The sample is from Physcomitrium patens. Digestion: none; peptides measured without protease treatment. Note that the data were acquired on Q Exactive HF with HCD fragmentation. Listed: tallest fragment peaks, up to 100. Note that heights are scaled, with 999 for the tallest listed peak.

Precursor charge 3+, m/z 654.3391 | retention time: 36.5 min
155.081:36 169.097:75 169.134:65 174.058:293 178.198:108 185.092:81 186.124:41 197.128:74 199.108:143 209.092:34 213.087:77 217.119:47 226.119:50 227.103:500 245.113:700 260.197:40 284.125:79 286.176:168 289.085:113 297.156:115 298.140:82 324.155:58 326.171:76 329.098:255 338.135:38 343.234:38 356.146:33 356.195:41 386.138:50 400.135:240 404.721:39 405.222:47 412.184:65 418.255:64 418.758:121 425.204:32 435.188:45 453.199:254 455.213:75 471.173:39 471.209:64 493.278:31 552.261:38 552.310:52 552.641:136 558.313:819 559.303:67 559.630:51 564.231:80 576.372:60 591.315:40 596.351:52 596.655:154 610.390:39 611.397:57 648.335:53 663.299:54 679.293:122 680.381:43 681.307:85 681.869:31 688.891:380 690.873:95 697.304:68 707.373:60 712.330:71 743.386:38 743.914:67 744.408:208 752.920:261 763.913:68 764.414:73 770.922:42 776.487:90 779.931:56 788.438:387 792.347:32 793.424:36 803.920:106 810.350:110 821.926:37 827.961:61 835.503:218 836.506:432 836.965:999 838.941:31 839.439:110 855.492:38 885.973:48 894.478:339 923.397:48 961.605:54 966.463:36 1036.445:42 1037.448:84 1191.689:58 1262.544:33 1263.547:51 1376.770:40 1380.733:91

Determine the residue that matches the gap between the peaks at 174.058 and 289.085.
The spacing of 115.027 matches aspartate (D), whose residue mass is 115.027.

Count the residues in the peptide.
18 amino acid residues.

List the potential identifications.
(ac)-MDPAQGQTEGKSLTSKLK (almost certain)

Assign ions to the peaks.
mz,ion
836.965,y16(2+)
558.313,y16(3+)
788.438,y15(2+)
688.891,y13(2+)
894.478,y17(2+)
174.058,b1
752.920,y14(2+)
744.408,y14-NH3(2+)
596.655,y17(3+)
297.156,internal PAQ
289.085,b2
776.487,y7
284.125,internal DPA
743.914,y14-H2O(2+)
412.184,internal DPAQ
827.961,y16-H2O(2+)
576.372,y5
1191.689,y11
779.931,y15-NH3(2+)
961.605,y9
648.335,precursor-H2O(3+)
596.351,y11(2+)
386.138,b3
885.973,y17-NH3(2+)
680.381,y13-NH3(2+)
260.197,y2
1376.770,y13